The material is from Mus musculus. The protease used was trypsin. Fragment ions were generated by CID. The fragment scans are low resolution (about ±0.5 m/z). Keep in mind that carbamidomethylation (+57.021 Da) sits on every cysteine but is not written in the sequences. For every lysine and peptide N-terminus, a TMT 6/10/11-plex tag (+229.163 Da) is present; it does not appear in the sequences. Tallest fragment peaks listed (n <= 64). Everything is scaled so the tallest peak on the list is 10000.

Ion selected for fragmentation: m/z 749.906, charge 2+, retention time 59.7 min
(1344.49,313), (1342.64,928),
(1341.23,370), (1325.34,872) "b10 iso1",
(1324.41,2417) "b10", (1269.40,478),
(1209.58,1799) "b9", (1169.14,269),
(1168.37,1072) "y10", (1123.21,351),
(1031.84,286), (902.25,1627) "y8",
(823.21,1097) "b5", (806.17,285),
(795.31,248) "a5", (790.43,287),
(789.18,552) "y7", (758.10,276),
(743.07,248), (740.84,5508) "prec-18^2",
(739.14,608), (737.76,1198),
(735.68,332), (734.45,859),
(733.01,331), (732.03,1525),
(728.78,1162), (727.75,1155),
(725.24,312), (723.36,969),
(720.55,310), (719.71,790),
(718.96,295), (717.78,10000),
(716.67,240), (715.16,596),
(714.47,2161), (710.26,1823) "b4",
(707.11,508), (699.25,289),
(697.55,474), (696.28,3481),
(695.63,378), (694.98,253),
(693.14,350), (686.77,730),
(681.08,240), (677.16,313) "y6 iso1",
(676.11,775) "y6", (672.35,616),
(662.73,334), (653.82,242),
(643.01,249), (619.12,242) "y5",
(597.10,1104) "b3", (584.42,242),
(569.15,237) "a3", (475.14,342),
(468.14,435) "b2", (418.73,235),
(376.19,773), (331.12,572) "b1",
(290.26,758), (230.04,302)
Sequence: THEILGSLEDR
Estimated probability: 0.99
Matched intensity: 35%; Bonds covered: 8 of 10; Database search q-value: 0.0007; Species: Mus musculus; Residues the ladder does not order: S7-E9